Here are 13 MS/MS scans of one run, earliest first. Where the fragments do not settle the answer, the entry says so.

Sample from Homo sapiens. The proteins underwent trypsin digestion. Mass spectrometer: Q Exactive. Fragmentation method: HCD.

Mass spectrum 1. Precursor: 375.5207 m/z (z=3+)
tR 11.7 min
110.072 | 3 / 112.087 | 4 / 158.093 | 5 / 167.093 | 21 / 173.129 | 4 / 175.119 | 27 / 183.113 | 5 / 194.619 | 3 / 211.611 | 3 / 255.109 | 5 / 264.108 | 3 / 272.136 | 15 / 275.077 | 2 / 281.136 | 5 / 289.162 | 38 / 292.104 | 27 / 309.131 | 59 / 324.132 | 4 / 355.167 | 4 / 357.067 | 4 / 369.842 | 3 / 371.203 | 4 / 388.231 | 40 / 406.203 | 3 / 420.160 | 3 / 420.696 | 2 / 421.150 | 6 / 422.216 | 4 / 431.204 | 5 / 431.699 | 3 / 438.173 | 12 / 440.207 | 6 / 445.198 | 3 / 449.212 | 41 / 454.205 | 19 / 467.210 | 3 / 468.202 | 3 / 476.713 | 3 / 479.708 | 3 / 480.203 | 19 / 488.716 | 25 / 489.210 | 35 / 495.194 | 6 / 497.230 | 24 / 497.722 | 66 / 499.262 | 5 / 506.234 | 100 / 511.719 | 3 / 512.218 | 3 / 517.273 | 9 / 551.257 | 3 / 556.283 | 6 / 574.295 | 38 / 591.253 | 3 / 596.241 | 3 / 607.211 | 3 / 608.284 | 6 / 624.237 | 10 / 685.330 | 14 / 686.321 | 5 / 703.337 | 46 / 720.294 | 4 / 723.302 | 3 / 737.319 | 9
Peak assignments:
110.072: Imm-H
112.087: Imm-R-NH3
158.093: y_1-NH3
175.119: y_1
194.619: y_3 2+
211.611: b_3 2+
272.136: y_2-NH3
281.136: internal NH[Carbamidomethyl]-CO
289.162: y_2
309.131: internal NH[Carbamidomethyl]
324.132: internal H[Carbamidomethyl]E
369.842: precursor-NH3 3+
371.203: y_3-NH3
388.231: y_3
420.160: internal NH[Carbamidomethyl]E-H2O
422.216: b_3
438.173: internal NH[Carbamidomethyl]E
440.207: y_7-H2O 2+
449.212: y_7 2+
467.210: b_8-NH3 2+
495.194: internal NH[Carbamidomethyl]EG
497.230: y_8-H2O 2+
497.722: y_8-NH3 2+
499.262: y_4-H2O
506.234: y_8 2+
517.273: y_4
551.257: b_4
556.283: y_5-H2O
574.295: y_5
591.253: b_5-NH3
608.284: b_5
685.330: y_6-H2O
703.337: y_6
720.294: b_6-NH3
737.319: b_6
Call: INH[Carbamidomethyl]EGEVNR
Est. probability: 0.75

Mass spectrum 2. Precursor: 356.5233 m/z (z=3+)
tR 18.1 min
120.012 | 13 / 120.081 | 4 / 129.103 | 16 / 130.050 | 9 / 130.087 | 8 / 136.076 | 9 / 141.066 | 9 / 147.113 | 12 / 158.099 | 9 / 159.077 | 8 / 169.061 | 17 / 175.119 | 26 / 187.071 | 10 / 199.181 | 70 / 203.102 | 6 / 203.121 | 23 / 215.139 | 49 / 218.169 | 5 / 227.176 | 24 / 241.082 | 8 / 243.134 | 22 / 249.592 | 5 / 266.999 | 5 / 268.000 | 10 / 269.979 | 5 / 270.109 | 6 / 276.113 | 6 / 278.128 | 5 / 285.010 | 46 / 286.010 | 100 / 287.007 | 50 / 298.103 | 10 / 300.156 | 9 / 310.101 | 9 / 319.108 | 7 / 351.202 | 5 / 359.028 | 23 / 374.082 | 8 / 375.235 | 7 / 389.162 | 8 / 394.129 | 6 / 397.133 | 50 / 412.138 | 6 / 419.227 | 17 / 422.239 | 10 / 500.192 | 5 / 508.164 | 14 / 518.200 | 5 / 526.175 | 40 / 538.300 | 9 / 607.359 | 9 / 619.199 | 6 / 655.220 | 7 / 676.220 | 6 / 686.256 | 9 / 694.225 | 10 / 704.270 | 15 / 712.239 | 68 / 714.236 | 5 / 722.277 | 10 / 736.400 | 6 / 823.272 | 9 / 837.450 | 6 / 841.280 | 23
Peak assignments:
120.081: Imm-F
129.103: y_1-H2O
130.087: y_1-NH3
147.113: y_1
203.121: a_2
351.202: y_3
419.227: y_7 2+
422.239: y_4
607.359: y_5
736.400: y_6
837.450: y_7
Call: MVTEK[Carbamidomethyl]AGFK
Est. probability: 0.35

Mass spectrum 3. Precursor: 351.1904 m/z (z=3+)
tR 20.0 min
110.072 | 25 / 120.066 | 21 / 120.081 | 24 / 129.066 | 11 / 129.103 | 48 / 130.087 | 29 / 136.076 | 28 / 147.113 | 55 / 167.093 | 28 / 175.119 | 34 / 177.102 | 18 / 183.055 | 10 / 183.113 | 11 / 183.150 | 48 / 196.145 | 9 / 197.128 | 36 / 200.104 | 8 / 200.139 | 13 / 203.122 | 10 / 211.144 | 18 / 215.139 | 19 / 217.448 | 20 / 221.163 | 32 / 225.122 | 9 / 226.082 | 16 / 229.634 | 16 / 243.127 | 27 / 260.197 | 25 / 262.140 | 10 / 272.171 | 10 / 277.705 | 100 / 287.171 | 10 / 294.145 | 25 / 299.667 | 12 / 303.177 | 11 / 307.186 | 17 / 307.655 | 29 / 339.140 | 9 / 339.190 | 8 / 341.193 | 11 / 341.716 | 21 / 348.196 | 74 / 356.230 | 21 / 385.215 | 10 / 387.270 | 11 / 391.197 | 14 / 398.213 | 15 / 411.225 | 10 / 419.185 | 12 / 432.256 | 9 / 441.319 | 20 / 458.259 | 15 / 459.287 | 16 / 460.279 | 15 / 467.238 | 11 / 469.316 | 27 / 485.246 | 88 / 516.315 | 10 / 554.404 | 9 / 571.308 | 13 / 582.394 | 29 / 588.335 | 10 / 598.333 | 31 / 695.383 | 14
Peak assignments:
110.072: Imm-H
129.103: y_1-H2O
130.087: y_1-NH3
147.113: y_1
226.082: b_2-H2O
243.127: y_4 2+
299.667: y_5 2+
339.140: internal SGH[Carbamidomethyl]
339.190: y_6-H2O 2+
341.193: y_2
348.196: y_6 2+
398.213: y_3
467.238: y_4-H2O
485.246: y_4
598.333: y_5
695.383: y_6
Call: ENLPISGH[Carbamidomethyl]K
Est. probability: 0.90
Precursor mass error: +3.4 ppm | Protein match: Filaggrin (FLG, P20930) | Stretches of unproven order: E1-L3

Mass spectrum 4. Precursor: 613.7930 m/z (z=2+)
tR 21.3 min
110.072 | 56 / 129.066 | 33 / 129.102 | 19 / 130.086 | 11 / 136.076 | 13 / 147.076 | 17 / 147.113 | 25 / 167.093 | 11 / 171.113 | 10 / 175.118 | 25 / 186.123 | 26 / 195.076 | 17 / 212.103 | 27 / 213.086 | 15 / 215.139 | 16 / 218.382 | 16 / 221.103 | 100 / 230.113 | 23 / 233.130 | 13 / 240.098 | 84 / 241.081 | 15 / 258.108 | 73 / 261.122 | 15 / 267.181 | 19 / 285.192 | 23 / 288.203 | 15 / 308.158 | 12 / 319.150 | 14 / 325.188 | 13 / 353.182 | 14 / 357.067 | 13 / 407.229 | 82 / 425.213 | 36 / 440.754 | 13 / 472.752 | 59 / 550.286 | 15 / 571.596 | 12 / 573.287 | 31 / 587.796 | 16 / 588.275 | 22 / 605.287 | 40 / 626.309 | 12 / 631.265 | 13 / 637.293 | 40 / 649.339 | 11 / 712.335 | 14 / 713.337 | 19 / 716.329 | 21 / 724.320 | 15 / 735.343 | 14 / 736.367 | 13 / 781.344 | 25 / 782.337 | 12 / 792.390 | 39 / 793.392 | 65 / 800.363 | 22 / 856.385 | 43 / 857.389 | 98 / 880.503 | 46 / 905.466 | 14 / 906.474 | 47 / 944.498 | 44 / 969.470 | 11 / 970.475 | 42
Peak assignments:
129.102: y_1-H2O
130.086: y_1-NH3
136.076: Imm-Y
147.113: y_1
230.113: a_2
240.098: b_2-H2O
241.081: b_2-NH3
258.108: b_2
353.182: b_3-H2O
407.229: y_3
712.335: y_6
782.337: y_7-NH3
792.390: y_8-CH4SO
856.385: y_8
905.466: y_9-CH4SO
969.470: y_9
Call: Q[Deamidated]QIGSSAM[Oxidation]PYK
Est. probability: 0.85
Not ruled out: QQ[Deamidated]IGSSAM[Oxidation]PYK, probability 0.15
The fragments leave the site open.
Precursor mass error: +5.3 ppm | Protein match: Adenylosuccinate lyase (ADSL, P30566) | Stretches of unproven order: Q1-Q2, G4-S5, S6-M8, P9-Y10

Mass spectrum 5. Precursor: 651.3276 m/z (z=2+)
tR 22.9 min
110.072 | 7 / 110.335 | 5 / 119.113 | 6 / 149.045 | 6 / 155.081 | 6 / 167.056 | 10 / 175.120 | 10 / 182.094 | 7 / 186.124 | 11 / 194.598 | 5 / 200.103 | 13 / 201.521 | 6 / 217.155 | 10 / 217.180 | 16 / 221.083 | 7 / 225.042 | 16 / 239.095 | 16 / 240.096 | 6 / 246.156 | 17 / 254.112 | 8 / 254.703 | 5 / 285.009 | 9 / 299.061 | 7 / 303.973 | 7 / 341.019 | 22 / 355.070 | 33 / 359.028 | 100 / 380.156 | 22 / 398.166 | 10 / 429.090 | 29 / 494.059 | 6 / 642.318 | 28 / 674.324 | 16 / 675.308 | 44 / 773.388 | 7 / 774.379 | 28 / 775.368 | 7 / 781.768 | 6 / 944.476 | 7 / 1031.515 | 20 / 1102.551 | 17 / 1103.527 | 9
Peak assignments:
175.120: y_1
182.094: b_2-H2O
200.103: b_2
246.156: y_2
254.112: b_3-NH3
398.166: b_5-NH3
642.318: precursor-H2O 2+
675.308: y_6
774.379: y_7
944.476: y_9
1031.515: y_10
1102.551: y_11
Call: QAASGLVGQEN[Deamidated]AR
Est. probability: 0.80
Not ruled out: QAASGLVGQ[Deamidated]ENAR, probability 0.15
The fragments leave the site open.
Protein match: RuvB-like 1 (RUVBL1, Q9Y265)

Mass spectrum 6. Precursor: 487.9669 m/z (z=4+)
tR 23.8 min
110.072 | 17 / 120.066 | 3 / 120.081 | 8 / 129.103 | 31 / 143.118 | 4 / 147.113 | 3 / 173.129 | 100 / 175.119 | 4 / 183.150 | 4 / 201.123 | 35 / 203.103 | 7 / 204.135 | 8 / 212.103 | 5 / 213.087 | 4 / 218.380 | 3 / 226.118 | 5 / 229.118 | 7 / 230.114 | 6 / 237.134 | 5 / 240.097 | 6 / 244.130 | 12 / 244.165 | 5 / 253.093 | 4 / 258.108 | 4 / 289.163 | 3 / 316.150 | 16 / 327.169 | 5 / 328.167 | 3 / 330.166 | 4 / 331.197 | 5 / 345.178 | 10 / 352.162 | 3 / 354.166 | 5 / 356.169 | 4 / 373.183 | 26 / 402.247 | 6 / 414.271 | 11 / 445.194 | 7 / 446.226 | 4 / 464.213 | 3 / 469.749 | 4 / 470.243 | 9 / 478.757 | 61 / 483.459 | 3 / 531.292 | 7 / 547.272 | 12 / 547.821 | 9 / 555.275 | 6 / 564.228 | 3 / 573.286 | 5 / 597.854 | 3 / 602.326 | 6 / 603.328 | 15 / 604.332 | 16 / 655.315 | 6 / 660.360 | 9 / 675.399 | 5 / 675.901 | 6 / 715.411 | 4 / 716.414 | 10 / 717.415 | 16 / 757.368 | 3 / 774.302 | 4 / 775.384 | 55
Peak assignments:
110.072: Imm-H
120.081: Imm-F
129.103: y_1-H2O
147.113: y_1
244.165: y_2
253.093: b_2
352.162: b_3
464.213: b_8 2+
483.459: precursor-H2O 4+
564.228: y_4
774.302: y_6
Call: HDVMAHVHTFGH[Oxidation]C[Carbamidomethyl]C[Carbamidomethyl]PK
Est. probability: 0.30
Not ruled out: HDVM[Oxidation]AHVHTFGHC[Carbamidomethyl]C[Carbamidomethyl]PK, probability 0.10
The fragments leave the site open.

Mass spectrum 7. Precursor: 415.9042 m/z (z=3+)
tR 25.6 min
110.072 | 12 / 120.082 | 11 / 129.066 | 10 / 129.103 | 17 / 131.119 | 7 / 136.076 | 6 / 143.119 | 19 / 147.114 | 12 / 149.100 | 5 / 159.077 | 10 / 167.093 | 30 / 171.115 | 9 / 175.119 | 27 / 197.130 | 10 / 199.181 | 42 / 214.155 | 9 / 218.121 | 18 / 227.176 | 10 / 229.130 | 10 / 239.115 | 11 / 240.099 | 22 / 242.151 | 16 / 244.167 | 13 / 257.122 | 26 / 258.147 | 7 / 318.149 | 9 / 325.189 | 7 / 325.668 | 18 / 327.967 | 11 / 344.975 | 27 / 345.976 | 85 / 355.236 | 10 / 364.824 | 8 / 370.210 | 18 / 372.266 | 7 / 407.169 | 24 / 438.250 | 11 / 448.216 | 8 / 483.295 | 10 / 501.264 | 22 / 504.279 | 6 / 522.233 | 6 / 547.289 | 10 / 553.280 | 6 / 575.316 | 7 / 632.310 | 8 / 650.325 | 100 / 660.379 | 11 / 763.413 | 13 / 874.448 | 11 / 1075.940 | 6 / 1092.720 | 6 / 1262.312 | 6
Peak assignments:
110.072: Imm-H
129.103: y_1-H2O
147.114: y_1
199.181: a_2
227.176: b_2
244.167: y_2
325.668: y_5 2+
355.236: b_3
370.210: internal LQQ
407.169: internal PDH[Carbamidomethyl]
438.250: y_3
483.295: b_4
501.264: y_8-H2O 2+
553.280: y_4
650.325: y_5
763.413: y_6
874.448: y_7-NH3
Call: ILQQIPDH[Carbamidomethyl]PK
Est. probability: 0.70

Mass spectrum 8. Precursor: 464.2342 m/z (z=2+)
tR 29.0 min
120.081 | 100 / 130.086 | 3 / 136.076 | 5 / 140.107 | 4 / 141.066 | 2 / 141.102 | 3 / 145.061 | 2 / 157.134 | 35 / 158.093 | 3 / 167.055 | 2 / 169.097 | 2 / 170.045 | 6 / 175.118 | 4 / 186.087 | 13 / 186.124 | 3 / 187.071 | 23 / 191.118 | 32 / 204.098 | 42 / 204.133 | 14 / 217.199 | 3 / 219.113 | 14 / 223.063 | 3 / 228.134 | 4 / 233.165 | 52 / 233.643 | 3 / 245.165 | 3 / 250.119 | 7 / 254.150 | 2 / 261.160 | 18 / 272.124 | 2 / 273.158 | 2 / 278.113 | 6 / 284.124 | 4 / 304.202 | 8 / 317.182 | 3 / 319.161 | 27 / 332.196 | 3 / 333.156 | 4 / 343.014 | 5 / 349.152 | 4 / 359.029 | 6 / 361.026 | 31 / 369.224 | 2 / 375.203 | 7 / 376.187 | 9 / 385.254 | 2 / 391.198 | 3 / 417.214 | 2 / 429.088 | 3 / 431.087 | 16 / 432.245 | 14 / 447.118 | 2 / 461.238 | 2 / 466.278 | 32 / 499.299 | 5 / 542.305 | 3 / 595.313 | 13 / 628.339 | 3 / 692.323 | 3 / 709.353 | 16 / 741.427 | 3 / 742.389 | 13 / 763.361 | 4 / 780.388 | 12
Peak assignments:
120.081: Imm-F
136.076: Imm-Y
186.124: y_1-H2O
191.118: a_2
204.133: y_1
219.113: b_2
319.161: y_2
333.156: b_3
349.152: internal ANY
391.198: internal NYI
432.245: y_3
595.313: y_4
692.323: y_5-NH3
709.353: y_5
763.361: y_6-NH3
780.388: y_6
Call: FANYIDK[Carbamidomethyl]
Est. probability: 0.70
Not ruled out: FANYID[Carbamidomethyl]K, probability 0.05
The fragments leave the site open.

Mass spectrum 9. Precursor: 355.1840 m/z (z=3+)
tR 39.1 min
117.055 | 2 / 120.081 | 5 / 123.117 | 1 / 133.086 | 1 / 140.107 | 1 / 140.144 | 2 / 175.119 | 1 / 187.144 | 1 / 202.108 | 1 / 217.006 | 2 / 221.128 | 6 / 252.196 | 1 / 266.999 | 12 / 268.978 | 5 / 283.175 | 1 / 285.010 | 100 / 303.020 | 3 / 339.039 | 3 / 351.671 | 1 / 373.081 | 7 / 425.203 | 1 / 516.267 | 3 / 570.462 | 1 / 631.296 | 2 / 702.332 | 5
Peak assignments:
120.081: Imm-F
175.119: y_1
187.144: a_2
351.671: y_5 2+
425.203: y_6 2+
516.267: y_3
631.296: y_4
702.332: y_5
Call: ITFADFH[Carbamidomethyl]R
Est. probability: 0.40

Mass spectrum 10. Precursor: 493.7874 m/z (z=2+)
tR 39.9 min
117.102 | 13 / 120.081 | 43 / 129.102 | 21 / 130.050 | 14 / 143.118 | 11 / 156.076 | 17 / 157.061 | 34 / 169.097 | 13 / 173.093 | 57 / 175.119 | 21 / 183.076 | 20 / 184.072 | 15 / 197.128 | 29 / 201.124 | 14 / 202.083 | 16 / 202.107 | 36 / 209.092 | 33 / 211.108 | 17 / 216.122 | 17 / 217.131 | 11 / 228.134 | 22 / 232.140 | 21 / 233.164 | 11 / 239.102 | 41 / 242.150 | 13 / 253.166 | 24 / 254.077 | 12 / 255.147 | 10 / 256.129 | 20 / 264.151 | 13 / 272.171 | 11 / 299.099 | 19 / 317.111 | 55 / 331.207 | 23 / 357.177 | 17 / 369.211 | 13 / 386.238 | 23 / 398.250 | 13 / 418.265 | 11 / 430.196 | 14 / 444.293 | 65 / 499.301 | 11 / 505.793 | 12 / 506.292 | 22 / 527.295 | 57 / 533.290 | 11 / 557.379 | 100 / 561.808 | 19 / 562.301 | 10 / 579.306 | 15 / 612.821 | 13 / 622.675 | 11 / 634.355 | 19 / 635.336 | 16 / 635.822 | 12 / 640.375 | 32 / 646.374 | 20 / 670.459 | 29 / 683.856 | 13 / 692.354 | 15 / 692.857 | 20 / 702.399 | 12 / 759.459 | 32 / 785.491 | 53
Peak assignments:
175.119: y_1
184.072: b_2-H2O
202.083: b_2
232.140: y_2
299.099: b_3-H2O
317.111: b_3
331.207: y_3
430.196: b_4
444.293: y_4
557.379: y_5
670.459: y_6
785.491: y_7
Call: [Carbamidomethyl]-GSDIIIVGR
Est. probability: 0.70

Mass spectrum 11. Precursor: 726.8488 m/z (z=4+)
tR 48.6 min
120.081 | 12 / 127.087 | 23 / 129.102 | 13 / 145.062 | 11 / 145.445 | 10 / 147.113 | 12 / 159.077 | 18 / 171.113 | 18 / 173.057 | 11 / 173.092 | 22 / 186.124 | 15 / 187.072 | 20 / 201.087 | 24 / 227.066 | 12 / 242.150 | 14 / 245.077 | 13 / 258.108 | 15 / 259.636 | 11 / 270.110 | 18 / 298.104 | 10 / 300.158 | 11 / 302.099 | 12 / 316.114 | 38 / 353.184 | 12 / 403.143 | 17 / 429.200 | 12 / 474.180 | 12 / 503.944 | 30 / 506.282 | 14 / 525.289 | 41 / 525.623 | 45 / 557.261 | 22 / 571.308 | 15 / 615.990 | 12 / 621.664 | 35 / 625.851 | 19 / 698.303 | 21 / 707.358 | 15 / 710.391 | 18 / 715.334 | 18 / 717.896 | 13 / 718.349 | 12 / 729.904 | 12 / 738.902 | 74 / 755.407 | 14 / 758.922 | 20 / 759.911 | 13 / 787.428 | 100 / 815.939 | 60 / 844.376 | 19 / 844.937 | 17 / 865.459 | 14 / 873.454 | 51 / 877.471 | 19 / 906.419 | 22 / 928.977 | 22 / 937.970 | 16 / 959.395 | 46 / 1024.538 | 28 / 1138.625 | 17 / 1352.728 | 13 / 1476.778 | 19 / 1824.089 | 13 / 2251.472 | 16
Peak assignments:
120.081: Imm-F
129.102: y_1-H2O
145.062: internal DG-CO
147.113: y_1
159.077: internal SA
171.113: b_2
173.057: internal DG
173.092: internal TA
187.072: internal GE
201.087: internal AE
227.066: internal ED-H2O
245.077: internal ED
258.108: internal EQ
270.110: internal DGP
298.104: internal GEE-H2O
300.158: b_3
302.099: internal EDG
316.114: internal GEE
429.200: b_4
474.180: internal EEQS
525.289: y_14 3+
525.623: y_14 3+ isotope
557.261: b_5
625.851: y_11 2+
698.303: b_7-NH3
715.334: b_7
729.904: y_13-H2O 2+
738.902: y_13 2+
787.428: y_14 2+
815.939: y_15 2+
844.376: b_8
873.454: y_16 2+
877.471: y_8
928.977: y_17-H2O 2+
937.970: y_17 2+
959.395: b_9
1024.538: y_9
1476.778: y_13
Call: IGEEQSAEDAEDGPPELLFIH[Carbamidomethyl]GGHTAK
Est. probability: 0.25
Not ruled out: IGEEQSAEDAEDGPPELLFIHGGH[Carbamidomethyl]TAK, probability 0.20
The fragments leave the site open.

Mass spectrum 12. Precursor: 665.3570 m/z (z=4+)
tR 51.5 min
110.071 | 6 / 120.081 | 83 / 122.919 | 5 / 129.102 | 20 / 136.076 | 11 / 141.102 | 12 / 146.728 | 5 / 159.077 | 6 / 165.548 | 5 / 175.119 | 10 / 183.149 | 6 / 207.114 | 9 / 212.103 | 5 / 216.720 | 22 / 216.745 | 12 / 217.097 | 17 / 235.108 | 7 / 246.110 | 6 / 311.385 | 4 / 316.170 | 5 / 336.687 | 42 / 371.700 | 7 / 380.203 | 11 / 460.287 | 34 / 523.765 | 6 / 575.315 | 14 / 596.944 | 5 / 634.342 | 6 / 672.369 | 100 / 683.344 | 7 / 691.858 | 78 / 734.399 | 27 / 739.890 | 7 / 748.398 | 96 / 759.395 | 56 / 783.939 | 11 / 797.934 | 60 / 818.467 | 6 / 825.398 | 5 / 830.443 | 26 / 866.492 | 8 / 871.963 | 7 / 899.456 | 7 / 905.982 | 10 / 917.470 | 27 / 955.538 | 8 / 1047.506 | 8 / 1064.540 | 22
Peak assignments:
110.071: Imm-H
120.081: Imm-F
159.077: internal SA
175.119: y_1
207.114: internal FS-CO
217.097: internal FS-H2O
235.108: internal FS
246.110: internal SAS
336.687: y_6 2+
380.203: y_7 2+
460.287: y_4
523.765: y_10-H2O 2+
575.315: y_5
634.342: b_11 2+
672.369: y_6
683.344: b_12-NH3 2+
691.858: b_12 2+
739.890: b_13-NH3 2+
748.398: b_13 2+
759.395: y_7
797.934: b_14 2+
830.443: y_8
899.456: y_9-H2O
905.982: b_16-H2O 2+
917.470: y_9
955.538: b_8
1047.506: y_10-NH3
1064.540: y_10
Call: KVTSVVFH[Carbamidomethyl]PSQDLVFSASPDATIR
Est. probability: 0.45

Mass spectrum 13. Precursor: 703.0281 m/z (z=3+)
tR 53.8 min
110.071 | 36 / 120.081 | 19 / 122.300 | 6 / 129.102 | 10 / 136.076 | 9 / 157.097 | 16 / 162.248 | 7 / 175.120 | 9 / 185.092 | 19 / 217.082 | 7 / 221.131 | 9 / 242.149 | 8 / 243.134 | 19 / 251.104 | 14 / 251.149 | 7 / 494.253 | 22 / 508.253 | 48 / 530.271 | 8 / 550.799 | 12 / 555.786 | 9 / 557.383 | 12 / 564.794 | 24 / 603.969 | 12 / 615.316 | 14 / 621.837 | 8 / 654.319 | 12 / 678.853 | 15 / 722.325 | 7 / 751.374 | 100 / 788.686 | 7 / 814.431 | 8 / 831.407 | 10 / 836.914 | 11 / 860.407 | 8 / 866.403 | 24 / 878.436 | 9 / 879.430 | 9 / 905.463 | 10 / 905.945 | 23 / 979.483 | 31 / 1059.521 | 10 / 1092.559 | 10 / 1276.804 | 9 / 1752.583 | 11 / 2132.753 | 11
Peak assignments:
110.071: Imm-H
120.081: Imm-F
157.097: a_2
175.120: y_1
185.092: b_2
242.149: internal QL
251.149: internal IH
508.253: b_9 2+
555.786: b_10-H2O 2+
564.794: b_10 2+
603.969: y_16 3+
615.316: y_11 2+
654.319: y_6
678.853: b_12 2+
751.374: y_7
836.914: y_15 2+
866.403: y_8
878.436: b_8
879.430: b_16-NH3 2+
905.463: y_16 2+
979.483: y_9
1092.559: y_10
Call: SPIHSQLDHLLDPSSFTGR
Est. probability: 0.99
Precursor mass error: +6.2 ppm | Protein match: Adenylosuccinate lyase (ADSL, P30566) | Stretches of unproven order: S1-P2, S5-D8, S14-G18